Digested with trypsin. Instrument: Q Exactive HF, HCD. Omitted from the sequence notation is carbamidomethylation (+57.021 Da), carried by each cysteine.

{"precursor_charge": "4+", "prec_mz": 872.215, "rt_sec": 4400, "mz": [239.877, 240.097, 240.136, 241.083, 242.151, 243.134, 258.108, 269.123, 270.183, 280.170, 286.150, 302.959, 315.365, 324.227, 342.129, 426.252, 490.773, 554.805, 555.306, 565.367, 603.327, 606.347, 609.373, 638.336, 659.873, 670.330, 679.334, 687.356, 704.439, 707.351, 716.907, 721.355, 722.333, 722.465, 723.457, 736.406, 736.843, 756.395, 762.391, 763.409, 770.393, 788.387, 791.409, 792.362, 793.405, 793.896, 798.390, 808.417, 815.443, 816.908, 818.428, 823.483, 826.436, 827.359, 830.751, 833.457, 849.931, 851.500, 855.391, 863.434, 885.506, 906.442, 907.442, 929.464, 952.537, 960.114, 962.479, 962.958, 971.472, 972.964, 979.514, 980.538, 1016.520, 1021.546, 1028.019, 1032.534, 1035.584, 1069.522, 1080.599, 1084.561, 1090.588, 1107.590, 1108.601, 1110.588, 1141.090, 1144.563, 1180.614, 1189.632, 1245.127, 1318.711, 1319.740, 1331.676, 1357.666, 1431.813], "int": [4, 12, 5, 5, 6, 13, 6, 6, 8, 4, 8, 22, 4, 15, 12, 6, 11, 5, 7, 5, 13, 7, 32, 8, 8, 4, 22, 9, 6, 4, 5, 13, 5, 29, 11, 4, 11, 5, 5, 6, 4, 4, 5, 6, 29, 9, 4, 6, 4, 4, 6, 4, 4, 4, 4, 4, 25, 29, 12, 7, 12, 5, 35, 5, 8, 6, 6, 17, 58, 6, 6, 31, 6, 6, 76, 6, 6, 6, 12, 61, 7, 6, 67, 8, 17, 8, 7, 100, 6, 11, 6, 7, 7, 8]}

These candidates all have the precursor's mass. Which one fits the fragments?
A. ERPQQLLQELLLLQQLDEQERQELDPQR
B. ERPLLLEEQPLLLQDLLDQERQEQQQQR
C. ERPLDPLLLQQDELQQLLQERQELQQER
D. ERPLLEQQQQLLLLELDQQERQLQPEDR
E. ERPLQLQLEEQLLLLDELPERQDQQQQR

B. In terms of matched b and y ions, the counts are 1 for A, 24 for B, 1 for C, 2 for D and 2 for E.

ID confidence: firm
Explained peaks: 687.356 (y5), 1357.666 (y10), 679.334 (y10++), 736.843 (y11++), 849.931 (y13++), 907.442 (y14++), 971.472 (y15++), 1028.019 (y16++), 1084.561 (y17++), 1141.090 (y18++), 1189.632 (y19++), 793.405 (y19+++), 286.150 (b2), 609.373 (b5), 722.465 (b6), 851.500 (b7), 426.252 (b7++), 980.538 (b8), 490.773 (b8++), 1108.601 (b9), 554.805 (b9++), 603.327 (b10++), 659.873 (b11++), 1431.813 (b12), 670.330 (y5-NH3), 798.390 (y6-H2O), 962.479 (y15-H2O++), 962.958 (y15-NH3++), 1180.614 (y19-H2O++), 1245.127 (y20-NH3++), 269.123 (b2-NH3), 240.136 (b4-NH3++), 704.439 (b6-H2O), 1090.588 (b9-H2O), 885.506 (b15-H2O++), 1080.599 (a9), 240.097 (int. EQ-H2O), 242.151 (int. LQ), 243.134 (int. LE), 258.108 (int. EQ), 324.227 (int. PLL), 565.367 (int. PLLLQ)